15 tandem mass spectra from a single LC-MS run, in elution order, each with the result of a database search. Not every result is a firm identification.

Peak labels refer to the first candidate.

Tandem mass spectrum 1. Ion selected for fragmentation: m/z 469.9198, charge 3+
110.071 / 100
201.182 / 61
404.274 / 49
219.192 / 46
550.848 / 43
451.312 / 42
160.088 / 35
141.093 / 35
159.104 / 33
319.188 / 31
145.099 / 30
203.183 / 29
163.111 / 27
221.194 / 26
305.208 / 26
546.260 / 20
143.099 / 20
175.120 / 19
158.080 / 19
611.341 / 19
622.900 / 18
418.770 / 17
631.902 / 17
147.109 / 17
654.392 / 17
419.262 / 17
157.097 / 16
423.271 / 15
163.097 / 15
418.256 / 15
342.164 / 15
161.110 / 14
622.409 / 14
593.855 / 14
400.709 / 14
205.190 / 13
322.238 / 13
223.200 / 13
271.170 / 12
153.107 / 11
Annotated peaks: 175.120 y1 +R | 546.260 y4 +EQN | 342.164 y5 2+ +H | 654.392 b6 | 319.188 b6-NH3 2+ | 110.071 imm. H
Suggested sequence: RVVLGEAHEQNR
Match confidence: 0.55
Other candidates: nothing close

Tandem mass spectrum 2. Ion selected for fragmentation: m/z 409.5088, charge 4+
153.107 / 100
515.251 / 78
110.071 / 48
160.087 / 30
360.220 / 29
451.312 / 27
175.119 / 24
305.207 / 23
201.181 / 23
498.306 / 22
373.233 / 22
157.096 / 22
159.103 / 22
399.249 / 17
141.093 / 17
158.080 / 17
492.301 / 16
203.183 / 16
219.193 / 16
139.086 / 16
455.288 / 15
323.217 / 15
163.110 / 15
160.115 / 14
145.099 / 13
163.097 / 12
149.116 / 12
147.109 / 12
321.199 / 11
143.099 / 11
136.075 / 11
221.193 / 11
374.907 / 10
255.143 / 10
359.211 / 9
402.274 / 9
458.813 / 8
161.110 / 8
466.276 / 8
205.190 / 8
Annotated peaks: 175.119 y1 +R | 402.274 y4 2+ +VK[iTRAQ8plex]P | 458.813 y5 2+ +L | 466.276 b5 2+ | 455.288 b6 3+ +K[iTRAQ8plex] | 255.143 y2-NH3
Suggested sequence: [iTRAQ8plex]-REELVK[iTRAQ8plex]PR
Match confidence: 0.85
Other candidates: nothing close
Modified residues: an iTRAQ 8-plex tag on the N-terminus and an iTRAQ 8-plex tag on K6
Elemental formula: C58[13C]14H127N21[15N]2O19
Explained intensity: 9%
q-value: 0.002
Specificity: one end was not made by the enzyme

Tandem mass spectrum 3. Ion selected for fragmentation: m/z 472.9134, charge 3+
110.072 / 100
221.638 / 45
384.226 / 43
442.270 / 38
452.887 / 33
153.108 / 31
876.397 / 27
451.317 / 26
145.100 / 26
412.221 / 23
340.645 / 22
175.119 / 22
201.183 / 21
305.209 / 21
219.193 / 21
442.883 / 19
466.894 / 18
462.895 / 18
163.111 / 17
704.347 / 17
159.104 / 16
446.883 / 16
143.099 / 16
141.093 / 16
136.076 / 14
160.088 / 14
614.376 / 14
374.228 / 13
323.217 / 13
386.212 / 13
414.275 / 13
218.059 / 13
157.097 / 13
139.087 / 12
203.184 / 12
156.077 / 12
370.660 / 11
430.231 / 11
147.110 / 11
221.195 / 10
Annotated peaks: 175.119 y1 +R | 386.212 y4 +GGP | 704.347 y7 +GNF | 876.397 y9 +GD | 442.270 b1 +[iTRAQ8plex]-H | 221.638 b1 2+ | 414.275 a1 | 110.072 imm. H | 305.209 tag ion
Suggested sequence: [iTRAQ8plex]-HVGDGNFGGPR
Match confidence: 0.99
Other candidates: nothing close
Modified residues: an iTRAQ 8-plex tag on the N-terminus
Elemental formula: C54[13C]7H93N20[15N]O18
Explained intensity: 35%
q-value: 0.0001
Specificity: one end was not made by the enzyme

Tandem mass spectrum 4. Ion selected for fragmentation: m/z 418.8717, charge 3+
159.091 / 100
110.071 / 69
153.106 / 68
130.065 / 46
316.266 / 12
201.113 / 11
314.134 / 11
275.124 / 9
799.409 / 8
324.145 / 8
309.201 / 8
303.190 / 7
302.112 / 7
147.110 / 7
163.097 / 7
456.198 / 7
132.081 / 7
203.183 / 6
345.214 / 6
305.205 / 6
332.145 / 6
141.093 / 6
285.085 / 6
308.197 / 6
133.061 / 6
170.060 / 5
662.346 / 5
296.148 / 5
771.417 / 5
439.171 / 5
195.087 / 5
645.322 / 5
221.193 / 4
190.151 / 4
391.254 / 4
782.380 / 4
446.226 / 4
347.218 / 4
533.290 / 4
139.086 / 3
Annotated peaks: none made
Suggested sequence: no confident match

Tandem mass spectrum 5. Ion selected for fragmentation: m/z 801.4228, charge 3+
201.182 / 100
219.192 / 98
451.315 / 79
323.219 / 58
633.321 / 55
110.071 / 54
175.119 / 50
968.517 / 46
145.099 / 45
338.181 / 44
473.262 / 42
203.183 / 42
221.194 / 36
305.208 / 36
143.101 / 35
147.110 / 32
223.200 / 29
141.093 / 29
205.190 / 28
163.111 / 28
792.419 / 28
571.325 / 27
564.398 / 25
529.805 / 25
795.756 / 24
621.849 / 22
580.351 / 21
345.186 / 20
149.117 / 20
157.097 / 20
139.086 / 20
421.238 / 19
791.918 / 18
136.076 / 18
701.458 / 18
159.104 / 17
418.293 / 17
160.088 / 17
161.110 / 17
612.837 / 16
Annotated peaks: 451.315 y1 +K[iTRAQ8plex] | 580.351 y2 +E | 473.262 b5 2+ | 529.805 b6 2+ +L | 792.419 y4-NH3 | 571.325 b7-H2O 2+ | 621.849 b8-H2O 2+ | 110.071 imm. H
Suggested sequence: [iTRAQ8plex]-RHEAFLTTMEANDEK[iTRAQ8plex] selected as M+2
Match confidence: 0.50
Other candidates: nothing close

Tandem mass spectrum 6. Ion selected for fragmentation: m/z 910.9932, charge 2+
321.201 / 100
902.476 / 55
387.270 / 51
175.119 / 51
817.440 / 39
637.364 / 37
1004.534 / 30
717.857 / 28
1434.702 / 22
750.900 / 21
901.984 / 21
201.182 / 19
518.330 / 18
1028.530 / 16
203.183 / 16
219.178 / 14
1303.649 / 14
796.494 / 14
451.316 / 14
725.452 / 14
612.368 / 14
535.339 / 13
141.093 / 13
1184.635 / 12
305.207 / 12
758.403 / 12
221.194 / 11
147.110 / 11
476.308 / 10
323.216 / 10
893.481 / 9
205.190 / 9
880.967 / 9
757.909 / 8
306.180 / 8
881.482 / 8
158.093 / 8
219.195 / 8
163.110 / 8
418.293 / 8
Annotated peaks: 175.119 y1 +R | 387.270 y3 +VL | 1004.534 y10 | 1303.649 y13 +PSD | 518.330 b2 +[iTRAQ8plex]-GR | 817.440 b5 +PSD | 1434.702 b12 | 717.857 b12 2+ | 158.093 y1-NH3 | 901.984 p-H2O 2+ | 902.476 p-NH3 2+
Suggested sequence: [iTRAQ8plex]-GRPSDSASGISDVLR
Match confidence: 0.60
Other candidates: nothing close

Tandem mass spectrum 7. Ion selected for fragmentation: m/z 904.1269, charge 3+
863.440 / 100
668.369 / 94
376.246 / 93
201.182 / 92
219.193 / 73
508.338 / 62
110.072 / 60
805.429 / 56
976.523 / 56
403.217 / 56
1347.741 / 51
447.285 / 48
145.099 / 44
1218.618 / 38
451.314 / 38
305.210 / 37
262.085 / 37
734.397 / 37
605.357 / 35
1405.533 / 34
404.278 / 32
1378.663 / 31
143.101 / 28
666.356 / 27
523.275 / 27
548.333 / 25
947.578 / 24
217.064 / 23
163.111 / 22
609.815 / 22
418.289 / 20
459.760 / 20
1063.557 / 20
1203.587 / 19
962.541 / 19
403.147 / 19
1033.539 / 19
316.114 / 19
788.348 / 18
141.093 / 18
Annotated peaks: 451.314 y1 +K[iTRAQ8plex] | 508.338 y2 +G | 668.369 y3 +C[Carbamidomethyl] | 805.429 y4 +H | 403.217 y4 2+ | 459.760 y5 2+ +L | 1033.539 y6 +D | 1218.618 y9 +GGA | 609.815 y9 2+ | 666.356 y10 2+ +L | 376.246 b1 +[iTRAQ8plex]-A | 447.285 b2 +A | 548.333 b3 +T | 605.357 b4 +G | 734.397 b5 +E | 863.440 b6 +E | 976.523 b7 +I | 1063.557 b8 +S | 1378.663 b11 +AED | 316.114 int GEE | 403.147 int SAED | 110.072 imm. H | 305.210 tag ion
Suggested sequence: [iTRAQ8plex]-AATGEEISAEDLGGADLHC[Carbamidomethyl]GK[iTRAQ8plex] selected as M+1
Match confidence: 0.99
Other candidates: nothing close
Modified residues: an iTRAQ 8-plex tag on the N-terminus, carbamidomethylation on C19 and an iTRAQ 8-plex tag on K21
Elemental formula: C99[13C]14H185N31[15N]2O41S
Explained intensity: 63%
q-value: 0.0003

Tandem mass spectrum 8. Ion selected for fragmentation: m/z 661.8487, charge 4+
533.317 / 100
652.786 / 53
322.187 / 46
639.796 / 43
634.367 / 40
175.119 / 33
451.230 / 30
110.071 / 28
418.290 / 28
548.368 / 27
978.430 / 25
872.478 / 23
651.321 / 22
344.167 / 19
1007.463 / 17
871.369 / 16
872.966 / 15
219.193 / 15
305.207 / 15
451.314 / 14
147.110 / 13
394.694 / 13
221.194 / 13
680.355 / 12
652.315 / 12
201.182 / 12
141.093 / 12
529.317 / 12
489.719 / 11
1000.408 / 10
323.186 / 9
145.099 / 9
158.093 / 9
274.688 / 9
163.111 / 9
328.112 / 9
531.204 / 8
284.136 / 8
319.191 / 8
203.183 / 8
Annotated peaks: 175.119 y1 +R | 322.187 y2 +F | 651.321 y5 +NNT | 394.694 y6 2+ +H | 451.230 y7 2+ +L | 158.093 y1-NH3 | 110.071 imm. H
Suggested sequence: [iTRAQ8plex]-SIVDGGNVRPTLDDLHNNTFR
Match confidence: 0.75
Other candidates: nothing close

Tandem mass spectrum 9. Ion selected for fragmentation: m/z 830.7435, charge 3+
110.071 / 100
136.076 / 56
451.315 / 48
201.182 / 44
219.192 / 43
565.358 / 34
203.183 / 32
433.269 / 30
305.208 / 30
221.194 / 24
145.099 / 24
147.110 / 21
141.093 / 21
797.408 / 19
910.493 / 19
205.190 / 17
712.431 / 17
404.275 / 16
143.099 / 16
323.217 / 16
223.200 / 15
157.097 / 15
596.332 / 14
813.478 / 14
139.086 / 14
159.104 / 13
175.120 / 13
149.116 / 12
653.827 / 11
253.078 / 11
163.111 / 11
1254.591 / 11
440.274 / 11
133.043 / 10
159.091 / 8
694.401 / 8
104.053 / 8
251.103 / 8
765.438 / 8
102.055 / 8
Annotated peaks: 451.315 y1 +K[iTRAQ8plex] | 565.358 y2 +N | 712.431 y3 +F | 813.478 y4 +T | 433.269 b1 +[iTRAQ8plex]-Q | 596.332 b2 +Y | 797.408 b4 +SN | 910.493 b5 +L | 1254.591 b8 +NN[Deamidated]D | 102.055 imm. E | 104.053 imm. M | 136.076 imm. Y
Suggested sequence: [iTRAQ8plex]-QYSNLNN[Deamidated]DYEMTFNK[iTRAQ8plex]
Match confidence: 0.55
Other candidates: [iTRAQ8plex]-QYSNLN[Deamidated]NDYEMTFNK[iTRAQ8plex] - 0.30; [iTRAQ8plex]-QYSNLNNDYEMTFNK[iTRAQ8plex] selected as M+1 - 0.15

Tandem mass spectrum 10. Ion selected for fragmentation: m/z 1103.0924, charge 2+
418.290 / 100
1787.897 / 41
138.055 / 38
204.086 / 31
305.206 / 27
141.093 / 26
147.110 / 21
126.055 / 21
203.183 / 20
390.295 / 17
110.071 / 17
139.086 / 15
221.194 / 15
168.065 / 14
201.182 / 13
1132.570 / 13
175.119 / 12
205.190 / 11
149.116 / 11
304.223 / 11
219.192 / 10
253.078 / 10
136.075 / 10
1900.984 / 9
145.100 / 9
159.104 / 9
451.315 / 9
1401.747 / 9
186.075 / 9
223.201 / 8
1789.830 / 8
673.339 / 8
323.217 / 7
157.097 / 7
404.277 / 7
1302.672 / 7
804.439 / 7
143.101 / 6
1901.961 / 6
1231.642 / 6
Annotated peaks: 175.119 y1 +R | 673.339 y6 | 1132.570 y11 | 1231.642 y12 +V | 1302.672 y13 +A | 1401.747 y14 +V | 1787.897 y18 | 418.290 b1 +[iTRAQ8plex]-L | 804.439 b5 | 390.295 a1
Suggested sequence: [iTRAQ8plex]-LPSSDVAVGTTVTPTGWGR
Match confidence: 0.90
Other candidates: nothing close
Modified residues: an iTRAQ 8-plex tag on the N-terminus
Elemental formula: C90[13C]7H157N26[15N]O31
Explained intensity: 34%
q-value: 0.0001

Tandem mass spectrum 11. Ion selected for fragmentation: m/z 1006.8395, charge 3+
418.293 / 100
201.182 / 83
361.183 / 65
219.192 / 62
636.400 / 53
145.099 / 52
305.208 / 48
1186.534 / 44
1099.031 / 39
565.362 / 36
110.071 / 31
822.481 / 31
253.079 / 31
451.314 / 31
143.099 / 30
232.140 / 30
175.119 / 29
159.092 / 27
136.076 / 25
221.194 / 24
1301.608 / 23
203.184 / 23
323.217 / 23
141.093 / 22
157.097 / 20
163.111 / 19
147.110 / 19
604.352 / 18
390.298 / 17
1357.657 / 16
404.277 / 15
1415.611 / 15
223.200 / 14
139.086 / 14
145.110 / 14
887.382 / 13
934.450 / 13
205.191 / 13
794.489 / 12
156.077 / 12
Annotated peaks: 175.119 y1 +R | 232.140 y2 +G | 361.183 y3 +E | 887.382 y7 | 1186.534 y10 +GIE | 1415.611 y12 +NN[Deamidated] | 1099.031 y16 2+ | 418.293 b1 +[iTRAQ8plex]-I | 565.362 b2 +F | 636.400 b3 +A | 822.481 b4 +W | 390.298 a1 | 794.489 a4 | 110.071 imm. H | 136.076 imm. Y | 159.092 imm. W
Suggested sequence: [iTRAQ8plex]-IFAWPHK[iTRAQ8plex]DNN[Deamidated]GIEYTFDEGR
Match confidence: 0.95
Other candidates: nothing close
Modified residues: an iTRAQ 8-plex tag on the N-terminus, an iTRAQ 8-plex tag on K7 and deamidation on N10
Elemental formula: C124[13C]14H200N34[15N]2O40
Explained intensity: 47%

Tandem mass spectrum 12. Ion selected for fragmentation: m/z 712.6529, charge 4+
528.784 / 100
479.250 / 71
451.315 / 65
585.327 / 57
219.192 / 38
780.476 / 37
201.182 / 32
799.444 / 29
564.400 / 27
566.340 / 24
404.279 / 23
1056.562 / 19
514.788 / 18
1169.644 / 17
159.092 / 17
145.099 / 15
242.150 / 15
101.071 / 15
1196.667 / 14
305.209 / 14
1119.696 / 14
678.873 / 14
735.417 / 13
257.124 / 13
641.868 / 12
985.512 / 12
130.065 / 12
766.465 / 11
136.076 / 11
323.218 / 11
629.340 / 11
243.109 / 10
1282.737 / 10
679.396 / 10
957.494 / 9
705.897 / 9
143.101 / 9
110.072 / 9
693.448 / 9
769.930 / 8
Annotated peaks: 451.315 y1 +K[iTRAQ8plex] | 564.400 y2 +L | 693.448 y3 +E | 780.476 y4 +S | 1196.667 y8 | 404.279 b1 +[iTRAQ8plex]-V | 957.494 b6 | 479.250 b6 2+ | 1056.562 b7 +V | 528.784 b7 2+ | 1169.644 b8 +I | 585.327 b8 2+ | 1282.737 b9 +I | 641.868 b9 2+ | 705.897 b10 2+ +Q | 769.930 b11 2+ +Q | 242.150 int IQ | 257.124 int QQ | 101.071 imm. Q | 110.072 imm. H
Suggested sequence: [iTRAQ8plex]-VHEATDVIIQQIN[Deamidated]STISELK[iTRAQ8plex]
Match confidence: 0.85
Other candidates: nothing close
Modified residues: an iTRAQ 8-plex tag on the N-terminus, deamidation on N13 and an iTRAQ 8-plex tag on K20
Elemental formula: C111[13C]14H211N31[15N]2O41
Explained intensity: 63%

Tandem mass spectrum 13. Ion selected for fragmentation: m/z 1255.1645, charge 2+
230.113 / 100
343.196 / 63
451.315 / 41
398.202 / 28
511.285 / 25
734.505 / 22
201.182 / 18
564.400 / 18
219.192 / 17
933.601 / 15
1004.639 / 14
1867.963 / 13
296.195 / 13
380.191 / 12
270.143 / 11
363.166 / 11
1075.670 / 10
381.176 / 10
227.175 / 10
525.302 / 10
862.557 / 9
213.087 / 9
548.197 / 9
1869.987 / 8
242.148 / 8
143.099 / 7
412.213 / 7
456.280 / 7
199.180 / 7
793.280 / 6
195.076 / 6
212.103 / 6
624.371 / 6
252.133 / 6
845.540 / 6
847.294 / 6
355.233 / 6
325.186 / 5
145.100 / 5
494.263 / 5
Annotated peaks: 451.315 y1 +K[iTRAQ8plex] | 564.400 y2 +L | 734.505 y4 +GL | 862.557 y5 +Q | 933.601 y6 +A | 1004.639 y7 +A | 1075.670 y8 +A | 230.113 b2 +TQ | 343.196 b3 +L | 456.280 b4 +L | 845.540 y5-NH3 | 212.103 b2-H2O | 213.087 b2-NH3 | 325.186 b3-H2O | 525.302 b5-H2O | 624.371 b6-H2O | 199.180 int LL-CO | 227.175 int LL | 242.148 int QL | 355.233 int QLL | 548.197 int PDYGD
Suggested sequence: TQLLSVPDYGDNMAAAQGLLK[iTRAQ8plex]
Match confidence: 0.99
Other candidates: nothing close
Modified residues: an iTRAQ 8-plex tag on K21
Elemental formula: C103[13C]7H181N28[15N]O35S
Explained intensity: 64%
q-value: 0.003

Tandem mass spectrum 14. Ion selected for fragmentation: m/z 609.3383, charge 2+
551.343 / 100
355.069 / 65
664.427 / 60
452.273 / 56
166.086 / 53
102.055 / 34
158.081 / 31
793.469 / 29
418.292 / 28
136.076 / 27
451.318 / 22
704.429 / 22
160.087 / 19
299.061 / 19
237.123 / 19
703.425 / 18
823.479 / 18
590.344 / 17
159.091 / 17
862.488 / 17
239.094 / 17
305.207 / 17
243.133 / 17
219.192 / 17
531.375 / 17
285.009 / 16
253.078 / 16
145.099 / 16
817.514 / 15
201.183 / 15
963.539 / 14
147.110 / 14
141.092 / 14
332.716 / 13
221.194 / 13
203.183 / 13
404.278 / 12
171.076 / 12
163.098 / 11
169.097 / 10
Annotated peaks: 166.086 y1 +F | 237.123 y2 +A | 452.273 b1 +[iTRAQ8plex]-F | 551.343 b2 +V | 664.427 b3 +L | 793.469 b4 +E | 862.488 b5-H2O | 963.539 b6-H2O | 102.055 imm. E | 305.207 tag ion
Suggested sequence: [iTRAQ8plex]-FVLESTAF
Match confidence: 0.99
Other candidates: nothing close
Modified residues: an iTRAQ 8-plex tag on the N-terminus
Elemental formula: C51[13C]7H88N11[15N]O16
Explained intensity: 42%
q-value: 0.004
Specificity: one end was not made by the enzyme

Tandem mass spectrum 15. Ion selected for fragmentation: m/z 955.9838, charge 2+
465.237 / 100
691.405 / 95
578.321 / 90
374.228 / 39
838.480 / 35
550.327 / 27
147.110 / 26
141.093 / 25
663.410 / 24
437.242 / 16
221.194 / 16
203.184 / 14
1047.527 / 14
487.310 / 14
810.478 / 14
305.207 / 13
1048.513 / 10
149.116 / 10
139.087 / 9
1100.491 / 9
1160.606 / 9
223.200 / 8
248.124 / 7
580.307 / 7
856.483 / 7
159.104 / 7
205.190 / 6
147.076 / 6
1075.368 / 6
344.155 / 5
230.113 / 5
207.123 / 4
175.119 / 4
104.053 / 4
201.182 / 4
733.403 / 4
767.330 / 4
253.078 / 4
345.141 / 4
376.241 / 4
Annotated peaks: 147.076 y1 +Q | 248.124 y2 +T | 733.403 b4 | 1047.527 b7 +AQD | 1160.606 b8 +I | 230.113 y2-H2O | 344.155 y3-H2O | 345.141 y3-NH3
Suggested sequence: [iTRAQ8plex]-GLEEAQDILEFNTQ
Match confidence: 0.90
Other candidates: nothing close
Modified residues: an iTRAQ 8-plex tag on the N-terminus
Elemental formula: C76[13C]7H131N20[15N]O30
Explained intensity: 7%
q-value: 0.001
Specificity: one end was not made by the enzyme

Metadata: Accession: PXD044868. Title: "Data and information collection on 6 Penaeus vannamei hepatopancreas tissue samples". The sample was prepared from Penaeus vannamei. The sample: material: hepatopancreas; treatment: white spot syndrome virus infection; time: 12 h post infection. Digest: trypsin. Spectra from Q Exactive HF.